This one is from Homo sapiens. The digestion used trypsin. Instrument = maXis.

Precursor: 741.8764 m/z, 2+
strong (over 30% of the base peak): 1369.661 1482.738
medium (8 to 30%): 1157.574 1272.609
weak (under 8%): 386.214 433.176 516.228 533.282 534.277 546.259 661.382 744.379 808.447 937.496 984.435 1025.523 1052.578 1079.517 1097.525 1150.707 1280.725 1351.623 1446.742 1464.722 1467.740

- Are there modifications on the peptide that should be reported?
  No modification to report.

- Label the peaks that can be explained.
  parent 1482.738, y11 1369.661, y9 1157.574, y10 1272.609, y3 386.214, y4 533.282, y6 808.447, y7 937.496, y5 661.382, y11-H2O 1351.623, b9 1097.525, b5 546.259, internal PDGY 433.176, b9-H2O 1079.517

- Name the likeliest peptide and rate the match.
  LPDGYEFKFPNR
Reliability: 90%

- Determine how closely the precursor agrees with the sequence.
  We calculate m/z 741.8724, so the error is +5.3 ppm.

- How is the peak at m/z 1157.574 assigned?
  The signal at m/z 1157.574 corresponds to y9, namely the last 9 residues (GYEFKFPNR), charge 1+.